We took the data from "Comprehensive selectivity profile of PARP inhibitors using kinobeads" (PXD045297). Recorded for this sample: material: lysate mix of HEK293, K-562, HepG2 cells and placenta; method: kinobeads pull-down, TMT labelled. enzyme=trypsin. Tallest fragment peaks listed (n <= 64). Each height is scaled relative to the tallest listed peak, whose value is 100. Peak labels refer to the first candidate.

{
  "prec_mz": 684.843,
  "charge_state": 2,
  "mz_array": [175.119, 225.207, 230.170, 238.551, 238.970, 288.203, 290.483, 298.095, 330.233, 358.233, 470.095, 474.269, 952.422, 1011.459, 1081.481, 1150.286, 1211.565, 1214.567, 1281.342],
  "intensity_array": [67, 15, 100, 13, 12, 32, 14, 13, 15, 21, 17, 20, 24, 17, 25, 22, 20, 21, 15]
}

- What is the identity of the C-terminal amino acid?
  Arginine [R].

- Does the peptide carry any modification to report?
  Yes: a TMT 6/10/11-plex tag on the N-terminus.

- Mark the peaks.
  {"y1 +R": 175.119, "y2 +L": 288.203, "y4 +GE": 474.269, "y8": 1011.459, "b1 +[+229.1629]-Q": 358.233, "b7": 1081.481, "a1": 330.233, "cleaved tag": 230.170}

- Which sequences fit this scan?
  [+229.1629]-QYMNEGELR
Reliability: 0.99

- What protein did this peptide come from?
  Protein deacetylase HDAC6 (HDAC6, Q9UBN7), residues 157 to 165.